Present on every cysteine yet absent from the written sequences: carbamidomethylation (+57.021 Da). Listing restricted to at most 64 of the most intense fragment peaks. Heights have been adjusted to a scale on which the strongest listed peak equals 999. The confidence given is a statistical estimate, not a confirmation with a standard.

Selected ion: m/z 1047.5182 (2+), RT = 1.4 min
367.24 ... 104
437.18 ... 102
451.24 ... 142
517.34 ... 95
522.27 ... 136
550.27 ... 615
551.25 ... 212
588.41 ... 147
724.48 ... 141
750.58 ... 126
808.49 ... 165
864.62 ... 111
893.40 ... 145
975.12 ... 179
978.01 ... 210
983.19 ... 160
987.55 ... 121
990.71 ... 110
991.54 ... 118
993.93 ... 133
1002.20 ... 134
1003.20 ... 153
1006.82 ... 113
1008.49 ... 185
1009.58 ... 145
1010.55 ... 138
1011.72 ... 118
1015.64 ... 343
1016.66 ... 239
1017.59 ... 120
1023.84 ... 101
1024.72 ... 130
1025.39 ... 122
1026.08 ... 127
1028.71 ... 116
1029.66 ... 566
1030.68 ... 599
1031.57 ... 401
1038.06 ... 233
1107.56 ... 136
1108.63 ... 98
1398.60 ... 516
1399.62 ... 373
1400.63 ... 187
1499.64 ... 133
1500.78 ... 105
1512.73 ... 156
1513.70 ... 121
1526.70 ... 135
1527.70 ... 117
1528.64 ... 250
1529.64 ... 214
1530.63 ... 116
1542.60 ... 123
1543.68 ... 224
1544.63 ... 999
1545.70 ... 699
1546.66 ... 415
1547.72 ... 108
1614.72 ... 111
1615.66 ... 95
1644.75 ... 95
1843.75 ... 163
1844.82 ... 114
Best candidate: unassigned

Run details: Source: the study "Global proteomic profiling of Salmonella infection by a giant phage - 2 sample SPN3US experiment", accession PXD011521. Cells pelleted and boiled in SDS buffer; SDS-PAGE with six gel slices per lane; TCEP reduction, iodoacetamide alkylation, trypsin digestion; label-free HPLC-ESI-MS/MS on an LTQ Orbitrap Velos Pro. Protein cleavage by trypsin. The instrument was LTQ Orbitrap Velos. Fragment masses are of low resolution, good to about 0.5 m/z.